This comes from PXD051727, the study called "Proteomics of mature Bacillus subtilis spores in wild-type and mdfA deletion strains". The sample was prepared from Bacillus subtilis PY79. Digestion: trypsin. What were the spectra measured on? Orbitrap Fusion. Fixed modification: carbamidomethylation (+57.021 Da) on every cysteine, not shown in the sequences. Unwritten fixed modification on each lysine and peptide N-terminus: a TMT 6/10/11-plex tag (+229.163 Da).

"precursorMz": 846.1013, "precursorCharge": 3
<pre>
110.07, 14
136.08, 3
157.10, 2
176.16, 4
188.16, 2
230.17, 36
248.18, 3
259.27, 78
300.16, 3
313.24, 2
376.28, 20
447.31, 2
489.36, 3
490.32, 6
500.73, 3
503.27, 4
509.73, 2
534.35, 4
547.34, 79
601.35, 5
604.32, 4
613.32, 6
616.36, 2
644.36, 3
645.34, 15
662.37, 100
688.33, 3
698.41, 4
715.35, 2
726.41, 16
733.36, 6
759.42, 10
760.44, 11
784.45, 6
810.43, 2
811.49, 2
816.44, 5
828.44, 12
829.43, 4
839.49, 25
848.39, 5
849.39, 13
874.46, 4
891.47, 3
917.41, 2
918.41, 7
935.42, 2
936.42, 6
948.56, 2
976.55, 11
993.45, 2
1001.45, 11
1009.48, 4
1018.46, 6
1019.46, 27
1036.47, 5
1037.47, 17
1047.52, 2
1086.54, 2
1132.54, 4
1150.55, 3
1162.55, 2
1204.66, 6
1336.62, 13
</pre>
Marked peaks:
y1	376.28
y2	489.36
y6	891.47
y5-18	816.44
b6-64	874.46
imm(H)	110.07
imm(Y)	136.08
intact tag	230.17
Peptide: M(ox)VGNYQMLLNHVGDDDLK, low, 45% or MVGNYQM(ox)LLNHVGDDDLK, very low, 15% or none of these, low, 40%